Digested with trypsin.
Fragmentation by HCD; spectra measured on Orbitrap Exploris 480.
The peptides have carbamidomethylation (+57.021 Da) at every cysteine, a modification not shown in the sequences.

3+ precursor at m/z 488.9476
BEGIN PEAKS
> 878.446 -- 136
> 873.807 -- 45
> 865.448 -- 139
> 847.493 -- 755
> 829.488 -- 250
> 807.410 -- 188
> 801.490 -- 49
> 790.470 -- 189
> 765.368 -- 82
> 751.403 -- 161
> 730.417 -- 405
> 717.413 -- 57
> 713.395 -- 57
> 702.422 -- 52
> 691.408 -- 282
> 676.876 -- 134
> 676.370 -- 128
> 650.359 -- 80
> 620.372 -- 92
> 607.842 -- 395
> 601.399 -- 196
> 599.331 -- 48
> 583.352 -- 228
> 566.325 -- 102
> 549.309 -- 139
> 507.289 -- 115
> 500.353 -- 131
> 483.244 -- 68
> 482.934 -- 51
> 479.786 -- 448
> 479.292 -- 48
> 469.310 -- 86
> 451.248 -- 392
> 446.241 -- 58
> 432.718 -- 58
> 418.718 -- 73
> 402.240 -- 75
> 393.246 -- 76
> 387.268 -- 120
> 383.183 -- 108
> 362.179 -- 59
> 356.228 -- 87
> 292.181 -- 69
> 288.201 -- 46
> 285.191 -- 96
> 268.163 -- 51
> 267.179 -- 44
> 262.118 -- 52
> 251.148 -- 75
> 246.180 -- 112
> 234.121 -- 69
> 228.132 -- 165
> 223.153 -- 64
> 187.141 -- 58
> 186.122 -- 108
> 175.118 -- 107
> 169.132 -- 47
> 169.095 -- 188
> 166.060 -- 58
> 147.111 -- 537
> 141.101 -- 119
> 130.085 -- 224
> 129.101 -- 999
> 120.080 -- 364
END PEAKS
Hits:
1) LHNRDEVTLVLR (99%)
PTMs: none; Theoretical neutral mass: 1463.8209 Da; Matched intensity: 21%; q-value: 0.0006; Measured neutral mass: 1463.821 Da
Ions assigned:
BEGIN PEAKS
> 878.446 -- 136 unassigned
> 873.807 -- 45 unassigned
> 865.448 -- 139 unassigned
> 847.493 -- 755 unassigned
> 829.488 -- 250 unassigned
> 807.410 -- 188 unassigned
> 801.490 -- 49 unassigned
> 790.470 -- 189 unassigned
> 765.368 -- 82 unassigned
> 751.403 -- 161 unassigned
> 730.417 -- 405 unassigned
> 717.413 -- 57 unassigned
> 713.395 -- 57 unassigned
> 702.422 -- 52 unassigned
> 691.408 -- 282 unassigned
> 676.876 -- 134 y11(2+) 13C
> 676.370 -- 128 y11(2+)
> 650.359 -- 80 unassigned
> 620.372 -- 92 unassigned
> 607.842 -- 395 y10(2+)
> 601.399 -- 196 y5
> 599.331 -- 48 y10-NH3(2+)
> 583.352 -- 228 unassigned
> 566.325 -- 102 unassigned
> 549.309 -- 139 unassigned
> 507.289 -- 115 unassigned
> 500.353 -- 131 y4
> 483.244 -- 68 b8(2+)
> 482.934 -- 51 unassigned
> 479.786 -- 448 unassigned
> 479.292 -- 48 unassigned
> 469.310 -- 86 unassigned
> 451.248 -- 392 y11(3+)
> 446.241 -- 58 unassigned
> 432.718 -- 58 b7(2+)
> 418.718 -- 73 unassigned
> 402.240 -- 75 unassigned
> 393.246 -- 76 unassigned
> 387.268 -- 120 y3
> 383.183 -- 108 b6(2+)
> 362.179 -- 59 unassigned
> 356.228 -- 87 unassigned
> 292.181 -- 69 unassigned
> 288.201 -- 46 y2
> 285.191 -- 96 unassigned
> 268.163 -- 51 unassigned
> 267.179 -- 44 unassigned
> 262.118 -- 52 unassigned
> 251.148 -- 75 b2
> 246.180 -- 112 unassigned
> 234.121 -- 69 unassigned
> 228.132 -- 165 unassigned
> 223.153 -- 64 a2
> 187.141 -- 58 unassigned
> 186.122 -- 108 unassigned
> 175.118 -- 107 y1
> 169.132 -- 47 unassigned
> 169.095 -- 188 unassigned
> 166.060 -- 58 unassigned
> 147.111 -- 537 unassigned
> 141.101 -- 119 unassigned
> 130.085 -- 224 unassigned
> 129.101 -- 999 unassigned
> 120.080 -- 364 unassigned
END PEAKS